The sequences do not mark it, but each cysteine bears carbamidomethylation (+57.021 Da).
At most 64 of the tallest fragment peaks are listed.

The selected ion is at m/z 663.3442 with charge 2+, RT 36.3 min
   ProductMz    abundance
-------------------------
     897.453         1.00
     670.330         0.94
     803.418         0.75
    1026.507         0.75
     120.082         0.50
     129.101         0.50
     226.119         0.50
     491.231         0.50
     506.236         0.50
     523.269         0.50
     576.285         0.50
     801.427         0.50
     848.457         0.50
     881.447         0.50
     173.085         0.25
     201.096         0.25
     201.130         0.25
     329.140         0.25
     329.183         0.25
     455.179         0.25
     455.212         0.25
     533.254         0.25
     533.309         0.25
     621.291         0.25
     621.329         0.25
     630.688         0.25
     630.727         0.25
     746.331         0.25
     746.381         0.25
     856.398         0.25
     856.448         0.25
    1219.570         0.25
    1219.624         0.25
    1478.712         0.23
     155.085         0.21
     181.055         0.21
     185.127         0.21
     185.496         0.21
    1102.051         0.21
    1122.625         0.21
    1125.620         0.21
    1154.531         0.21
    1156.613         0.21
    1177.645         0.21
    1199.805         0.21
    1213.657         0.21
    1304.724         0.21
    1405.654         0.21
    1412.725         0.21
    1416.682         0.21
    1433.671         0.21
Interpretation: VSLENLFNSFR
Match confidence: 90%
Modified residues: none; Theoretical neutral mass: 1324.6776 Da; Mass error: -2.8 ppm; Intensity explained: 29%; Observed mass: 1324.674 Da
Fragment matches:
  120.082 immonium F
  506.236 y(4)-NH3
  523.269 y(4)
  670.330 y(5)
  803.418 b(7)
  897.453 y(7)
  1026.507 y(8)

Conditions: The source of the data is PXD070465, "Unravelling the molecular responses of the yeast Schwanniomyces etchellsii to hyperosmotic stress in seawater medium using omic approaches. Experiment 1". Recorded for this sample: organism: Schwanniomyces etchellsii; strain: CECT 11406; material: yeast cells. Peptides were generated by digestion with trypsin. Spectrometer: TripleTOF 6600+.